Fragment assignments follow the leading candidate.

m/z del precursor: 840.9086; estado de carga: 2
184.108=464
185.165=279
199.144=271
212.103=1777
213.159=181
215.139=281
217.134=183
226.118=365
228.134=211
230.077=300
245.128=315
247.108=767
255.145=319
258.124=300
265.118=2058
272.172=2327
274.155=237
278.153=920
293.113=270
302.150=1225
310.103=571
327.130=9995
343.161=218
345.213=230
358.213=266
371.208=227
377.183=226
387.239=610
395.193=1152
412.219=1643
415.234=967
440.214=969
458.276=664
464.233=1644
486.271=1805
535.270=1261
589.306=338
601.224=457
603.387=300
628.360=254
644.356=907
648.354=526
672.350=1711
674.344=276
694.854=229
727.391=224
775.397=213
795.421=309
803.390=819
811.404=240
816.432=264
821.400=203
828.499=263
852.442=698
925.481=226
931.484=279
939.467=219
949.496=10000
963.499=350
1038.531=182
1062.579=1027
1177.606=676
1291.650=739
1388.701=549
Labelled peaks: y2 = 278.153; y3 = 464.233; y4 = 535.270; y5 = 648.354; y6 = 795.421; y7 = 852.442; y8 = 949.496; y9 = 1062.579; y10 = 1177.606; y10++ = 589.306; y11 = 1291.650; y12 = 1388.701; y12++ = 694.854; b2 = 293.113; b5-H2O = 601.224; a2 = 265.118; int PGF = 302.150; int PND = 327.130; int NDI = 343.161; int LAW = 371.208; int IPGF = 415.234; int PNDI = 440.214; int PGFLA = 486.271; int PGFLAW = 672.350
Best candidate: EYPNDIPGFLAWMK (confident)
Mods: none
Chemical formula: C80H113N17O21S
Theoretical neutral mass: 1679.8018 Da
Precursor error: +0.5 ppm
Source protein: Citrate lyase, subunit2 (CT1088, Q8KDG2)
Location: 469-482
Species: Chlorobaculum tepidum
Observed mass: 1679.803 Da

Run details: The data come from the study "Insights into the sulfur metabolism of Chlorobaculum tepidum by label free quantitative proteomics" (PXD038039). The sample originates from Chlorobaculum tepidum TLS. Conditions of this sample: material: whole cell lysate; time: 20 hours post incubation. Peptides were produced with trypsin as the protease. Fragmentation used: HCD.